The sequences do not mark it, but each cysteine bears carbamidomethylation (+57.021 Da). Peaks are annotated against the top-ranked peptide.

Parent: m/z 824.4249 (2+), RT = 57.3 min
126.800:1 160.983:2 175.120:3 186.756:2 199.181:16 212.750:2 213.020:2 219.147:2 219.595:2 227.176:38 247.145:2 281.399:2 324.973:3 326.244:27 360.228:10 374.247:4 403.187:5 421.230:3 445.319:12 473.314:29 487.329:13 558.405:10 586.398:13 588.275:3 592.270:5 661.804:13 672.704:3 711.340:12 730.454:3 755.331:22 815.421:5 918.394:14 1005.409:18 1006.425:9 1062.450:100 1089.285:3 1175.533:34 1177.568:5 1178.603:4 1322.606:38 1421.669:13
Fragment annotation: 175.120 [y1], 592.270 [y5], 755.331 [y6], 918.394 [y7], 1062.450 [y9], 1175.533 [y10], 588.275 [y10++], 1322.606 [y11], 661.804 [y11++], 1421.669 [y12], 711.340 [y12++], 227.176 [b2], 326.244 [b3], 473.314 [b4], 586.398 [b5], 730.454 [b7], 199.181 [a2], 445.319 [a4], 558.405 [a5], 815.421 [parent-H2O++], 219.147 [int. VF-CO], 247.145 [int. VF], 360.228 [int. LVF]
Peptide: ILVFLGSYYNSSER, confident
Modified residues: none
Chemical formula: C76H114N18O23
Share of listed intensity explained: 84%
Source protein: E3 ubiquitin-protein ligase TRIM11 (TRIM11, Q96F44)
Location: 379-392
Species: Homo sapiens
Neutral mass: 1646.835 Da

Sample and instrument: Source organism: Homo sapiens. The technique used to fragment the peptides was HCD.